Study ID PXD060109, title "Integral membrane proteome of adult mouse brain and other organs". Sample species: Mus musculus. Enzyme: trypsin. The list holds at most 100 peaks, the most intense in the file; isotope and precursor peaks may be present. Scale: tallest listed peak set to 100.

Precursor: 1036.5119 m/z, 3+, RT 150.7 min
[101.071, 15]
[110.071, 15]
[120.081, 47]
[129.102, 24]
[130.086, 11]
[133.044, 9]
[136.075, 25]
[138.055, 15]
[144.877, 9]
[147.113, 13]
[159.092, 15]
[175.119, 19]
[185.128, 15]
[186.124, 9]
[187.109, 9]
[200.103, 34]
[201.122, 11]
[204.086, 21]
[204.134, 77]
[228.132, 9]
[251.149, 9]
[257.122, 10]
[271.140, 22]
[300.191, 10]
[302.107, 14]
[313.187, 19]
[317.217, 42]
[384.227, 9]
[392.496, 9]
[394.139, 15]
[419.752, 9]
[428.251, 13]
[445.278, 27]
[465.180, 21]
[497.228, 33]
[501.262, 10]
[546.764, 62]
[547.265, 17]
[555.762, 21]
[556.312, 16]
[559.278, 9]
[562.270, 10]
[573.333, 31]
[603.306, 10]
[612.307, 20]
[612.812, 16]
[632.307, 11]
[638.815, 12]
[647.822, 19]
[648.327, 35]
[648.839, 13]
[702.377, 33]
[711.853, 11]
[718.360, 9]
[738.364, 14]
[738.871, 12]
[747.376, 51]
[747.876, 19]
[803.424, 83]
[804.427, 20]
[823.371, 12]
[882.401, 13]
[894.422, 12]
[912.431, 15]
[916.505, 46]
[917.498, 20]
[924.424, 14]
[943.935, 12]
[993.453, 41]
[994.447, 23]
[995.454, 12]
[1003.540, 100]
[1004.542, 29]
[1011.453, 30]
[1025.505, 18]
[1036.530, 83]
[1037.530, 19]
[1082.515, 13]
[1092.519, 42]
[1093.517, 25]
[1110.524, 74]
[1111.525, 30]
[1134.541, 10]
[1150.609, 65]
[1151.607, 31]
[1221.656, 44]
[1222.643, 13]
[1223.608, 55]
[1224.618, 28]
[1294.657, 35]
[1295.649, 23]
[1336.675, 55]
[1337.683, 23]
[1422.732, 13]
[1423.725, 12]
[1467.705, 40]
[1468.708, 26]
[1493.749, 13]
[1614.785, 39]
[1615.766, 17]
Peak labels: 147.113 is y1 +K | 204.134 is y2 +G | 317.217 is y3 +L | 445.278 is y4 +Q | 573.333 is y5 +Q | 702.377 is y6 +E | 803.424 is y7 +T | 916.505 is y8 +L | 1003.540 is y9 +S | 1150.609 is y10 +F | 1221.656 is y11 +A | 1336.675 is y12 +D | 1467.705 is y13 +M | 1614.785 is y14 +F | 924.424 is b8 | 1011.453 is b9 +S | 1110.524 is b10 +V | 555.762 is b10^2 | 1223.608 is b11 +I | 612.307 is b11^2 | 1294.657 is b12 +A | 647.822 is b12^2 | 711.853 is b13^2 +Q | 1493.749 is b14 +A | 747.376 is b14^2 | 943.935 is b17^2 +FMD | 129.102 is y1-H2O | 130.086 is y1-NH3 | 186.124 is y2-H2O | 187.109 is y2-NH3 | 300.191 is y3-NH3 | 428.251 is y4-NH3 | 556.312 is y5-NH3 | 993.453 is b9-H2O | 497.228 is b9-H2O^2 | 1092.519 is b10-H2O | 546.764 is b10-H2O^2 | 603.306 is b11-H2O^2 | 638.815 is b12-H2O^2 | 738.364 is b14-H2O^2 | 185.128 is int IA | 200.103 is int AQ | 201.122 is int LS | 251.149 is int HI | 257.122 is int QQ | 271.140 is int AQA | 313.187 is int IAQ | 384.227 is int IAQA | 465.180 is int AFMD | 101.071 is imm. Q | 110.071 is imm. H | 120.081 is imm. F | 133.044 is imm. C(cam) | 547.265 is b10-H2O^2 isotope | 612.812 is b11^2 isotope | 738.871 is b14-H2O^2 isotope | 747.876 is b14^2 isotope | 804.427 is y7 isotope | 1004.542 is y9 isotope | 1093.517 is b10-H2O isotope | 1111.525 is b10 isotope | 1151.607 is y10 isotope | 1224.618 is b11 isotope | 1337.683 is y12 isotope | 1468.708 is y13 isotope
Hits:
  TPHIDSC(cam)LSVIAQAFMDAFSLTEQQLGK: 99%
Formula: C136H215N35O44S2
Calculated mass: 3106.5104 Da
Mass error: +1.1 ppm
Bonds covered: 20 of 27
From protein: Plexin-C1 (Plxnc1, Q9QZC2)
Residues: 1441-1468
Precursor neutral mass: 3106.514 Da